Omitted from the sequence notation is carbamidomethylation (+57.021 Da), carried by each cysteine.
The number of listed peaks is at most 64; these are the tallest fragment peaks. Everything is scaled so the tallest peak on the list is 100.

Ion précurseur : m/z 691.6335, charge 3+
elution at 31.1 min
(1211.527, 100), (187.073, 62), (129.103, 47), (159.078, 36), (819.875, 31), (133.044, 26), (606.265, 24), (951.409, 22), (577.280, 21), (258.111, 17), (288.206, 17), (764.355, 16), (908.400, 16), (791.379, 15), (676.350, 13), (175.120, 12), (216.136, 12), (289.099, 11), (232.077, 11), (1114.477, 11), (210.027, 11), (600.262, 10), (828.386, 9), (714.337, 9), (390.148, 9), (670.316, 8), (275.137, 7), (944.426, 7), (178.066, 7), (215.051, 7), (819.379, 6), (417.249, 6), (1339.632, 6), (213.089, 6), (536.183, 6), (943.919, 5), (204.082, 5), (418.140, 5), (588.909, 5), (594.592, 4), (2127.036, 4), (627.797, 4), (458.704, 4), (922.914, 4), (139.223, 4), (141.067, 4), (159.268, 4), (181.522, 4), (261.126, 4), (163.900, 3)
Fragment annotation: 1211.527 -> y9 | 187.073 -> b2 | 159.078 -> a2 | 819.875 -> y13-NH3^2 | 133.044 -> immonium C(cam) | 606.265 -> y9^2 | 951.409 -> y7 | 577.280 -> y4 | 258.111 -> b3 | 288.206 -> y2 | 764.355 -> y12^2 | 908.400 -> y14^2 | 791.379 -> y6 | 676.350 -> y5 | 175.120 -> y1 | 216.136 -> int. SK | 289.099 -> int. CQ | 232.077 -> int. AC | 1114.477 -> y8 | 828.386 -> y13^2 | 390.148 -> a4 | 670.316 -> y10^2 | 944.426 -> y15^2 13C | 819.379 -> y13-H2O^2 | 417.249 -> y3 | 1339.632 -> y10 | 536.183 -> int. PYCD | 943.919 -> y15^2 | 204.082 -> int. AC-CO | 418.140 -> b4 | 261.126 -> int. PY
Proposed sequence: DAACQTSKPYCDVCEIR
Conf.: very strong
Formula: C83H133N25O31S3
Share of listed intensity explained: 79%
Bond coverage: 14 of 16
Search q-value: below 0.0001
Protein match: Serine/arginine repetitive matrix protein 1-like (LOC113503657, A0A7E5WMZ1)
Taxon: Trichoplusia ni
Precursor neutral mass: 2071.879 Da

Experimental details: The sample was obtained from Trichoplusia ni. The protein sample was treated with trypsin for digestion. Instrument: Orbitrap Exploris 480, HCD.